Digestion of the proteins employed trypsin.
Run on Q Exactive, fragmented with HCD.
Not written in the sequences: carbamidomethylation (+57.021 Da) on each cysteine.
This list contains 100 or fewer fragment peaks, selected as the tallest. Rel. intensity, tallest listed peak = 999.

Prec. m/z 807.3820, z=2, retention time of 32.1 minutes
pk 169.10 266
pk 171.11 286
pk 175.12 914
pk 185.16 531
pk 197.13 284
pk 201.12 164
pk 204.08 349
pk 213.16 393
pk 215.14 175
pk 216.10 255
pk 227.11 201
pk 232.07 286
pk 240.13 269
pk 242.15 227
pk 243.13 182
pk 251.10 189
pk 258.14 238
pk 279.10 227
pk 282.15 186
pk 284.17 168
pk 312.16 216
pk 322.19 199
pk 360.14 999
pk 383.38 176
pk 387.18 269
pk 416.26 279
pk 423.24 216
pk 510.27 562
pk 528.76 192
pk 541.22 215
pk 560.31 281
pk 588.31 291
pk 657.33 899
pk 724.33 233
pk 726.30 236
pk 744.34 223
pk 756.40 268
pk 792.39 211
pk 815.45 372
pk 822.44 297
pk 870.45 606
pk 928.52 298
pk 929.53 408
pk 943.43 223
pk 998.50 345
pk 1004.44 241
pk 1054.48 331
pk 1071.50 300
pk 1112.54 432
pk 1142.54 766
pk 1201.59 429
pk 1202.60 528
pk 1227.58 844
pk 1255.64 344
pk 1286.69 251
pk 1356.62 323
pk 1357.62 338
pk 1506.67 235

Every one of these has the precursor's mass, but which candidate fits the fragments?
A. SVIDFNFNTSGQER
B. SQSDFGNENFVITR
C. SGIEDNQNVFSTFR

The answer is SGIEDNQNVFSTFR, option C.

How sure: 99%
Marked peaks: 175.12 y1, 322.19 y2, 423.24 y3, 510.27 y4, 657.33 y5, 756.40 y6, 870.45 y7, 998.50 y8, 1112.54 y9, 1227.58 y10, 1356.62 y11, 258.14 b3, 387.18 b4, 240.13 b3-H2O, 726.30 b7-H2O, 1357.62 y11 isotope